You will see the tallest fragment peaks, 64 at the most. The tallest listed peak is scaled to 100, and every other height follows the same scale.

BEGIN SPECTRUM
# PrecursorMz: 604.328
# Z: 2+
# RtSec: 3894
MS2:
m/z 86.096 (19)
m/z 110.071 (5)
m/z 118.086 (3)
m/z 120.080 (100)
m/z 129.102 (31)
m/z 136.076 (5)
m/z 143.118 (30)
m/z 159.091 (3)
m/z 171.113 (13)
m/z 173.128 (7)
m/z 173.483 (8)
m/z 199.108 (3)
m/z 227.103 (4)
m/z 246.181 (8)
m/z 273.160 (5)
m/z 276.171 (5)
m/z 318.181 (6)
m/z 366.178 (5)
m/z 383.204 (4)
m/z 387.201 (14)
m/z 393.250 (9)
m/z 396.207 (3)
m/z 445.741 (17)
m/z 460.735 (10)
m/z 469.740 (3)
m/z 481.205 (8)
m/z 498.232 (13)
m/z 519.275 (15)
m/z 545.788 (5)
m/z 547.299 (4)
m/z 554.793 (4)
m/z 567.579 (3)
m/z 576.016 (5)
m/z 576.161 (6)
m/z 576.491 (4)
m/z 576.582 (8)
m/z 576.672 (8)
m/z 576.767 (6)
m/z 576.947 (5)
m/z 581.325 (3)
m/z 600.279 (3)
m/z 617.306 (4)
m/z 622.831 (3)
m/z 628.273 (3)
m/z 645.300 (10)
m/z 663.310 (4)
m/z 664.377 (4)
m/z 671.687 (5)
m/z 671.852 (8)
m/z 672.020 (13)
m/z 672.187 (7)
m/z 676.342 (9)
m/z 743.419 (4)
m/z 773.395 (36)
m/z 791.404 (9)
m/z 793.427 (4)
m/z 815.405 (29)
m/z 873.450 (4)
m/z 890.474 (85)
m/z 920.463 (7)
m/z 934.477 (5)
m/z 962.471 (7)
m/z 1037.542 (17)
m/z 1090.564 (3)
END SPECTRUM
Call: GLFPERDFKV (confident, 99%)
Theoretical neutral mass: 1206.6397 Da
Backbone bonds with an ion: 7 of 9
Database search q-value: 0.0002
Source protein: Integrator complex assembly factor WDR73 (WDR73, Q6P4I2)
Position in protein: 67-76
Species: Homo sapiens
Measured neutral mass: 1206.641 Da
Matched peaks: 86.10 = immonium L/I | 118.09 = y1 | 120.08 = immonium F | 143.12 = a2 | 171.11 = b2 | 199.11 = int. PE-CO | 227.10 = int. PE | 246.18 = y2 | 276.17 = int. FK | 318.18 = b3 | 383.20 = int. PER | 393.25 = y3 | 445.74 = y7(2+) | 498.23 = int. PERD | 519.28 = y8(2+) | 545.79 = b9(2+) | 547.30 = int. RDFK | 645.30 = int. PERDF | 664.38 = y5 | 773.40 = int. PERDFK | 793.43 = y6 | 815.41 = b7 | 873.45 = y7-NH3 | 890.47 = y7 | 934.48 = a8 | 962.47 = b8 | 1037.54 = y8 | 1090.56 = b9

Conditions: The sample was obtained from Homo sapiens. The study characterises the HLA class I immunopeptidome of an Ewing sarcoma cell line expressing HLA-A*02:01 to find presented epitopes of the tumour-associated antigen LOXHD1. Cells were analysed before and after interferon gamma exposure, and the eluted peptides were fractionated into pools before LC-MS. Conditions of this sample: run type: fraction series; strain: SK-N-MC expressing HLA-A*02:01; material: cells; health: Ewing sarcoma; treatment: interferon gamma; dose: 100 IU/mL; time: 24 h; extract: HLA class I peptides (bb7.2 immunoprecipitation); fraction: 5. No protease step here; the peptides were measured undigested. Recorded with HCD fragmentation (instrument: Orbitrap Fusion).